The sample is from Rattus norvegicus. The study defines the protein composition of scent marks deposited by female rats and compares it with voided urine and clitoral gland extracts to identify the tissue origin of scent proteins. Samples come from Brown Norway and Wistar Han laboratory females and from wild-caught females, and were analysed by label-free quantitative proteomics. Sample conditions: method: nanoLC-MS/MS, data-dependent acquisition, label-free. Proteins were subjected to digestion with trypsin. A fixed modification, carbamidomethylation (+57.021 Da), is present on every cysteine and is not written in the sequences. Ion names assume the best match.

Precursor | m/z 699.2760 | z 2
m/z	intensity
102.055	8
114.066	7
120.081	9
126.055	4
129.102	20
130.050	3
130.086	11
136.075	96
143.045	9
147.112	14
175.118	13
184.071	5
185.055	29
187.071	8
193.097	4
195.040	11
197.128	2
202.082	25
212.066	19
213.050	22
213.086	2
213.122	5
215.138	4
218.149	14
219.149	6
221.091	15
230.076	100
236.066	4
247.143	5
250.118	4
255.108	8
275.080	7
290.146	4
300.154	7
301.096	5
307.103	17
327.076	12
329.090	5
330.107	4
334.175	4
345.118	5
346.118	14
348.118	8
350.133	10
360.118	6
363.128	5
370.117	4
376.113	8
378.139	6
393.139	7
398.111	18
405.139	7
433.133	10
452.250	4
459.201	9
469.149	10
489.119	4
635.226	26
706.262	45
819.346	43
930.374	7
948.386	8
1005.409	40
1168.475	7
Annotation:
- 147.112: y1 +K
- 218.149: y2 +A
- 635.226: y5 +D[-18.0106]CC
- 706.262: y6 +A
- 819.346: y7 +L
- 948.386: y8 +E
- 1005.409: y9 +G
- 1168.475: y10 +Y
- 230.076: b2 +DN
- 393.139: b3 +Y
- 129.102: y1-H2O
- 130.086: y1-NH3
- 345.118: y6-NH3^2
- 930.374: y8-H2O
- 212.066: b2-H2O
- 213.050: b2-NH3
- 376.113: b3-NH3
- 433.133: b4-NH3
- 202.082: a2
- 187.071: int(GE)
- 193.097: int(YG-CO)
- 221.091: int(YG)
- 300.154: int(GEL)
- 329.090: int(AD[-18.0106]C)
- 350.133: int(YGE)
- 489.119: int(AD[-18.0106]CC)
- 102.055: imm E
- 136.075: imm Y
Sequence: DNYGELAD[-18.0106]CCAK
Certainty: 0.90
Modified residues: dehydration on D8
Monoisotopic mass: 1396.5388 Da
Bonds covered: 8 of 11
Measured neutral mass: 1396.537 Da